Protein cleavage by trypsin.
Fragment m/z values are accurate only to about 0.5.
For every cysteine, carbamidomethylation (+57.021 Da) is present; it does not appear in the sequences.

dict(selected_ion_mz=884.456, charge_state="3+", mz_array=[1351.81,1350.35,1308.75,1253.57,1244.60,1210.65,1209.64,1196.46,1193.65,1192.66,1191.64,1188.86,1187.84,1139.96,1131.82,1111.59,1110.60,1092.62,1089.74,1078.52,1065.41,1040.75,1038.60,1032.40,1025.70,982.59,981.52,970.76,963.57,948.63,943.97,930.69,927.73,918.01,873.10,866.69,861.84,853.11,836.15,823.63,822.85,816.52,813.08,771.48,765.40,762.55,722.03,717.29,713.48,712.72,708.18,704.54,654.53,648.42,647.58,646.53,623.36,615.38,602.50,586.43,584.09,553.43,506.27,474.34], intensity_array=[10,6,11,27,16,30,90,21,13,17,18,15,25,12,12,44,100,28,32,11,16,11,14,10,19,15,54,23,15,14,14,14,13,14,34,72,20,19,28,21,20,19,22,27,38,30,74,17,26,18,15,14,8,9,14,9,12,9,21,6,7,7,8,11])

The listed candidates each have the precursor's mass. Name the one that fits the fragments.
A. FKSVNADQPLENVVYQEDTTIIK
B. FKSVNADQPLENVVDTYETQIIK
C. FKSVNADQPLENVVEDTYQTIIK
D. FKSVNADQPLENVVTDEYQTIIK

Candidate C: FKSVNADQPLENVVEDTYQTIIK.

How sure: almost certain
Fragment annotation:
474.34  y4
602.50  y5
615.38  b11 2+
647.58  b6
722.03  b13 2+
762.55  b7 or b14-H2O 2+
765.40  y6
771.48  b14 2+
836.15  b15 2+
866.69  y7
943.97  b17 2+
963.57  y8-H2O
981.52  y8
982.59  y8 isotope
1025.70  b18 2+
1038.60  y18 2+
1089.74  b19 2+
1092.62  y9-H2O
1110.60  y9
1111.59  y9 isotope
1139.96  b20 2+
1191.64  y10-H2O
1192.66  y10-H2O isotope
1209.64  y10
1210.65  y10 isotope
1253.57  b22 2+
1308.75  y11